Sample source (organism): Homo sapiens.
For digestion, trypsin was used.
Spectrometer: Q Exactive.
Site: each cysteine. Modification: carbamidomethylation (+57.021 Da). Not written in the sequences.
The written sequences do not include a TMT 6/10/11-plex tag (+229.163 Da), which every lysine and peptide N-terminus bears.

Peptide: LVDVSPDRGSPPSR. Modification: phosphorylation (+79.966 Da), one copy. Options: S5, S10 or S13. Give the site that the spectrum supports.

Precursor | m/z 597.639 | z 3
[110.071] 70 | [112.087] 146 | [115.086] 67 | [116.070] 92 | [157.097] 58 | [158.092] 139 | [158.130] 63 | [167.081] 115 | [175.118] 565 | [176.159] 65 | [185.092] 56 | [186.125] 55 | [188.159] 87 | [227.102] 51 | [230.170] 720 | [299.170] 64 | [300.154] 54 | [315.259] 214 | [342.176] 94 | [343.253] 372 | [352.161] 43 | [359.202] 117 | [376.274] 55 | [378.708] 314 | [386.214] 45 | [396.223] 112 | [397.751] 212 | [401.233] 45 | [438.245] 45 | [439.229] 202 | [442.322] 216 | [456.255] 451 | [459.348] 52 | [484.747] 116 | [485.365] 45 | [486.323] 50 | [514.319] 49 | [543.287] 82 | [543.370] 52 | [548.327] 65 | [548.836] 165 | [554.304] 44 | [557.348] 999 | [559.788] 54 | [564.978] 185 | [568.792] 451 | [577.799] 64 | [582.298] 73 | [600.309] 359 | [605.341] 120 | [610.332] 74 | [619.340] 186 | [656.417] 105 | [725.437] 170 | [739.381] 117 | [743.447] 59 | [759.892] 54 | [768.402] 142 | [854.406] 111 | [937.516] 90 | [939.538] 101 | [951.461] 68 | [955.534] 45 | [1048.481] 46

Modification site S5, peptide LVDVS(+79.97)PDRGSPPSR. S5, not S10, is consistent with y(7) 2+ at 378.708, y(9) 2+ at 484.747 and y(6) at 600.309. The site that agrees with y(7) 2+ at 378.708, y(4) at 456.255 and y(6) at 600.309 is S5 and not S13.

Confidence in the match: near certain
Identified fragments: 175.12 -> y(1), 359.20 -> y(3), 456.26 -> y(4), 543.29 -> y(5), 600.31 -> y(6), 378.71 -> y(7) 2+, 484.75 -> y(9) 2+, 343.25 -> b(1), 442.32 -> b(2), 557.35 -> b(3), 656.42 -> b(4), 158.09 -> y(1)-NH3, 342.18 -> y(3)-NH3, 438.25 -> y(4)-H2O, 439.23 -> y(4)-NH3, 582.30 -> y(6)-H2O, 739.38 -> y(7)-NH3, 854.41 -> y(8)-NH3, 951.46 -> y(9)-NH3, 568.79 -> y(11)-H3PO4 2+, 725.44 -> b(5)-H3PO4, 937.52 -> b(7)-H3PO4, 619.34 -> b(10)-H3PO4 2+, 315.26 -> a(1), 564.98 -> precursor-H3PO4 3+, 157.10 -> SP-CO internal, 167.08 -> SP-H2O internal, 185.09 -> SP internal, 112.09 -> R-NH3 immonium, 230.17 -> tag ion